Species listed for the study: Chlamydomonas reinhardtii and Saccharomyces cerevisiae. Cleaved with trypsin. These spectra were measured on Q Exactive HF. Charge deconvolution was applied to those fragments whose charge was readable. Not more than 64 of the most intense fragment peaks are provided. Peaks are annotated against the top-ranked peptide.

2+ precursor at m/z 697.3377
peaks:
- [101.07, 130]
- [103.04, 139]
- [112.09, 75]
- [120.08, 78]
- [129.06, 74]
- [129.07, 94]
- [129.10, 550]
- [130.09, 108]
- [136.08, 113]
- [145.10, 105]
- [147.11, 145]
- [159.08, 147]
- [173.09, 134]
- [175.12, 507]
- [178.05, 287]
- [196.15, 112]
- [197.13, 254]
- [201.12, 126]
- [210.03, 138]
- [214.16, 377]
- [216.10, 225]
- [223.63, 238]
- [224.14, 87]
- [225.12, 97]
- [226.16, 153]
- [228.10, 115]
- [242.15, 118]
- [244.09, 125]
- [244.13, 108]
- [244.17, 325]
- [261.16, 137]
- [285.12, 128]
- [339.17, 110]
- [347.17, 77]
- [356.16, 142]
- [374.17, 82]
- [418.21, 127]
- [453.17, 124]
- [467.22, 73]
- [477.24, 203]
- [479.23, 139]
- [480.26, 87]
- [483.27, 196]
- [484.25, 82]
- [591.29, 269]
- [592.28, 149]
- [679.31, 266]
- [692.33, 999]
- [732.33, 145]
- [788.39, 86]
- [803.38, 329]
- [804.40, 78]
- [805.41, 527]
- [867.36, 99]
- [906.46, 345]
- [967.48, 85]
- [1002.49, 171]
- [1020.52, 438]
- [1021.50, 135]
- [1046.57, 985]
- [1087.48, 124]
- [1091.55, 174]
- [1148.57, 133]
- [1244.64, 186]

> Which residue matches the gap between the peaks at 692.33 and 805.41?
The difference is 113.08, which corresponds to leucine or isoleucine (L/I), residue mass 113.08.

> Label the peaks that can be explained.
y1 175.12; y5 477.24; y6 591.29; y7 692.33; y8 805.41; y9 906.46; y10 1020.52; y11 1091.55; y12 1148.57; b5 374.17; b9 803.38; y8-NH3 788.39; y10-H2O 1002.49; b3-H2O 228.10; b4-H2O 285.12; b5-H2O 356.16; internal GTG 216.10; immonium R-NH3 112.09

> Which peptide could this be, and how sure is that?
SGTGANTLTNGGSTR
ID confidence: 0.99

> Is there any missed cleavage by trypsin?
No.

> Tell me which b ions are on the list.
b5 and b9.

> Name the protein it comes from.
TY1 enhancer activator (TEA1, P47988, Saccharomyces cerevisiae), residues 51 to 65.